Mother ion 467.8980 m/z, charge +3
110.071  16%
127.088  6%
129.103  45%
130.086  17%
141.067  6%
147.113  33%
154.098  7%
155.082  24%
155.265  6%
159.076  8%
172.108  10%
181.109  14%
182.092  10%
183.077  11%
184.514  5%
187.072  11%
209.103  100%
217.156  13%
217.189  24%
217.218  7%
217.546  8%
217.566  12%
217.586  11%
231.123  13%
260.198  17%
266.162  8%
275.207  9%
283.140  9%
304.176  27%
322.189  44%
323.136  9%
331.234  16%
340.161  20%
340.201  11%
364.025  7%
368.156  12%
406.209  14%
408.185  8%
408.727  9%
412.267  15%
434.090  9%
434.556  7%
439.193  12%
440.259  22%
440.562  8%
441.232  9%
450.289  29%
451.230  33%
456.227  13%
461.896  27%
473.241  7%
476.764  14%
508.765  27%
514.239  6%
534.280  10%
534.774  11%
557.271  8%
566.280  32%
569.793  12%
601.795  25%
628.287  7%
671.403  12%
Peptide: QAADAEM(ox)EKHKK
Conf.: 0.99
Modifications: oxidation on M7; Chemical formula: C57H96N18O21S; Theoretical neutral mass: 1400.6718 Da; Precursor mass error: +0.3 ppm; Share of listed intensity explained: 37%; Bonds covered: 8 of 11; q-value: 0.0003; Species: Mus musculus; Order not fixed by the main ion series: Q1-A2, M7-K9
Assignments:
imm H	110.07
y1-18	129.10
y1-17	130.09
y1	147.11
a2	172.11
b2-18	182.09
b2-17	183.08
y2	275.21
b4-18	368.16
y6^2	408.73
y3	412.27
b5-18	439.19
p-18^3	461.90
y7^2	473.24
y8-64^2	476.76
y8^2	508.77
y9-64^2	534.28
y9-18^2	557.27
y9^2	566.28
y10-64^2	569.79
y10^2	601.80
b11^2	628.29

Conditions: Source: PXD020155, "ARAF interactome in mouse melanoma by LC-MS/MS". Sample origin: Mus musculus. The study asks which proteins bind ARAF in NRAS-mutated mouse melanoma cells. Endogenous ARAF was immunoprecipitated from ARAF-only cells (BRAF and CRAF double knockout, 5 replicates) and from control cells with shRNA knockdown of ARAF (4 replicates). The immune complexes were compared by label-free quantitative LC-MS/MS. NP40 lysis; anti-ARAF immunoprecipitation with protein-A magnetic beads; on-bead trypsin/LysC digestion; C18 StageTip desalting; nanoLC on a 50 cm C18 column; Q Exactive HF-X, data-dependent top-20 HCD, label-free. Sample conditions: strain: NRAS-mutated mouse melanoma cells; material: cultured melanoma cells; medium: HAM F-12 with 10% fetal bovine serum; extract: anti-ARAF immunoprecipitation, on-bead tryptic digest. Protease used: trypsin. Spectra were recorded on Q Exactive HF-X using HCD fragmentation.